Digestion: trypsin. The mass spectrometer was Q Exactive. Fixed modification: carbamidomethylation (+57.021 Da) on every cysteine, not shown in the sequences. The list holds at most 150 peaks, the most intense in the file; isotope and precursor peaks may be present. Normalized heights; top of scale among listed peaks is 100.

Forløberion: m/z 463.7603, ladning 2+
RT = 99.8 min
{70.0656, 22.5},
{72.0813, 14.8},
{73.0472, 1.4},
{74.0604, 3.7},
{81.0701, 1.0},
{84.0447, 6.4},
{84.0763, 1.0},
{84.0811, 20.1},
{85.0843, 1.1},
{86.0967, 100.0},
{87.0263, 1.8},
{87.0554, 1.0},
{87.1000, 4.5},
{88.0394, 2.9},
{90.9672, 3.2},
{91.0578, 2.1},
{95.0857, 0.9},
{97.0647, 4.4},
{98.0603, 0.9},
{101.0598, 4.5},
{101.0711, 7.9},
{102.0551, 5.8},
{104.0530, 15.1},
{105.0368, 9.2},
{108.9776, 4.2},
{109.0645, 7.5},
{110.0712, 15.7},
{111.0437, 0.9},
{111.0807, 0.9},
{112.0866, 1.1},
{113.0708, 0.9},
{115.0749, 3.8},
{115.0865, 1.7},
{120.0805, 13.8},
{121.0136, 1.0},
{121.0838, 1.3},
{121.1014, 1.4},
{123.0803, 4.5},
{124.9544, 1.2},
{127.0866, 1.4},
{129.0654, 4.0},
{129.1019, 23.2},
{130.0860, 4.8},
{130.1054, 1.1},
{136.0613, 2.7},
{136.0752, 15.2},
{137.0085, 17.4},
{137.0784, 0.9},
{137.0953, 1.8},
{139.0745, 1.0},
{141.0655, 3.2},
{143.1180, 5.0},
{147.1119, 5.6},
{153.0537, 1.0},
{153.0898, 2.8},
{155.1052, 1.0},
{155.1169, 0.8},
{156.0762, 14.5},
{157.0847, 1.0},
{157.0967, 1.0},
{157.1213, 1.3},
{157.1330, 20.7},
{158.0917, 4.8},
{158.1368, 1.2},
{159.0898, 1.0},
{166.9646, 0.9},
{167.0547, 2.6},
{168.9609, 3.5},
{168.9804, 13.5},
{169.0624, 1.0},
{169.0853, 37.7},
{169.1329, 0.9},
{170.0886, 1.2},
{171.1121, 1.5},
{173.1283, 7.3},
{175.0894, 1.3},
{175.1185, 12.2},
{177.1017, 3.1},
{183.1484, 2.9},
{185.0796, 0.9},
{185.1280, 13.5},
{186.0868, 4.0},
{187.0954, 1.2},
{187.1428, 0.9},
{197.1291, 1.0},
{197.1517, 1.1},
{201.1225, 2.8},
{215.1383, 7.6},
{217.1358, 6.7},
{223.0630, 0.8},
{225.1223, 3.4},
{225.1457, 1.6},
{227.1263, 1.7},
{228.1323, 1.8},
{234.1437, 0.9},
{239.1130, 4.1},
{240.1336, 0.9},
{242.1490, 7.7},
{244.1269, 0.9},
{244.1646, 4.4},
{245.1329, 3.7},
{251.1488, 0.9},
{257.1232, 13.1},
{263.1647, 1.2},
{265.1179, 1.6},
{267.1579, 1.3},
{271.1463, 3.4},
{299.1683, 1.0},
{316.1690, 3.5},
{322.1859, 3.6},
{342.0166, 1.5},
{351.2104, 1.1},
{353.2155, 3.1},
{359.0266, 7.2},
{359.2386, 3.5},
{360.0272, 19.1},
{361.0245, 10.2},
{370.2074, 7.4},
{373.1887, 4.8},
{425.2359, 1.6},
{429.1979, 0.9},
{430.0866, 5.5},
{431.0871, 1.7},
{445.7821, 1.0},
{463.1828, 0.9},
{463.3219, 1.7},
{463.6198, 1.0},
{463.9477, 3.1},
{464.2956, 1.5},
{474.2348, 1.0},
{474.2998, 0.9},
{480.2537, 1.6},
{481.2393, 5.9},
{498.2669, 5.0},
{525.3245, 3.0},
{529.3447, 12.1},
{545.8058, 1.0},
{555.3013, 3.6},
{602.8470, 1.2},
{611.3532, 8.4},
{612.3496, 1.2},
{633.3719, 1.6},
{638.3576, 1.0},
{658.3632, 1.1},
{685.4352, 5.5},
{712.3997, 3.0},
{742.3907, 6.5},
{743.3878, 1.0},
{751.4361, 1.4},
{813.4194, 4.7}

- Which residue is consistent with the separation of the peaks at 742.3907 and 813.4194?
  Observed 71.0287, residue mass 71.0371, matched to alanine (A).

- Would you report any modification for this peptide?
  No, there is none to report.

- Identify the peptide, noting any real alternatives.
  * LAMLQLTH (confident, 99%)

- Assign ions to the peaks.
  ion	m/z
y1+ +H	156.08
y2+ +T	257.12
y3+ +L	370.21
y4+ +Q	498.27
y5+ +L	611.35
y6+ +M	742.39
y7+ +A	813.42
b2+ +LA	185.13
b3+ +M	316.17
y2-H2O+	239.11
y4-H2O+	480.25
y4-NH3+	481.24
a2+	157.13
int MLQ	373.19
imm. T	74.06
imm. Q-NH3	84.04
imm. L/I	86.10
imm. Q	101.07
imm. M	104.05
imm. H	110.07
imm. L/I iso1	87.10
a2+ iso1	158.14
y6+ iso1	743.39